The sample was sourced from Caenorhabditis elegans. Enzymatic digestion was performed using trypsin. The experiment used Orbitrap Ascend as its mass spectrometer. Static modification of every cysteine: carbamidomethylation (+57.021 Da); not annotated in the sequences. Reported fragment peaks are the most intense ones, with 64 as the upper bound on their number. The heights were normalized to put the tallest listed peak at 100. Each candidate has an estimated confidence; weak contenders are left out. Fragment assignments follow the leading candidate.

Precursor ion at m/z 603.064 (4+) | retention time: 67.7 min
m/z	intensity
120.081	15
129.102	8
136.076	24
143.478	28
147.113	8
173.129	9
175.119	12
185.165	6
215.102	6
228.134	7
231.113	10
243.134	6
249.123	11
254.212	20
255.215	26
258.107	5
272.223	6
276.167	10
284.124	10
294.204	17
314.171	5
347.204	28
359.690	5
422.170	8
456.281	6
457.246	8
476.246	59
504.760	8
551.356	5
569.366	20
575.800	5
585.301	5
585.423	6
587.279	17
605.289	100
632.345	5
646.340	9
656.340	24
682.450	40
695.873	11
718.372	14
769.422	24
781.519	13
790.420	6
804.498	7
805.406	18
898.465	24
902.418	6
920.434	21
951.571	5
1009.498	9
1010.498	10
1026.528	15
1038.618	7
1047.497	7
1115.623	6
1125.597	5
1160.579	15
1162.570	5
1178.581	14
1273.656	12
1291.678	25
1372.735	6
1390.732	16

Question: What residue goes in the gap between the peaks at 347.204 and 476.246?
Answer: A residue mass of 129.043, that of glutamate (E), matches the observed gap of 129.042.

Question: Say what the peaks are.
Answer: 175.119 y1 +R, 276.167 y2 +T, 347.204 y3 +A, 476.246 y4 +E, 605.289 y5 +E, 718.372 y6 +L, 359.690 y6 2+, 805.406 y7 +S, 920.434 y8 +D, 1178.581 b9, 1291.678 b10 +L, 646.340 b10 2+, 1390.732 b11 +V, 695.873 b11 2+, 587.279 y5-H2O, 902.418 y8-H2O, 422.170 b3-H2O, 1047.497 b8-H2O, 1160.579 b9-H2O, 1273.656 b10-H2O, 1372.735 b11-H2O, 249.123 a2, 215.102 int VD, 243.134 int LE, 314.171 int VVD, 120.081 immonium F, 136.076 immonium Y

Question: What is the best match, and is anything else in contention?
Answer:
  EFYFLIHDILVVDSLEEATR	99%

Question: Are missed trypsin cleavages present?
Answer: None.

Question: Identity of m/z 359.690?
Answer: The peak at m/z 359.690 comes from y6 2+, that is, the last 6 residues (LEEATR), charge 2+.

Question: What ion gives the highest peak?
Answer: m/z 605.289: y5, the last 5 residues (EEATR), charge 1+.

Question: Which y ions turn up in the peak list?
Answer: y1, y2, y3, y4, y5, y6, y7 and y8.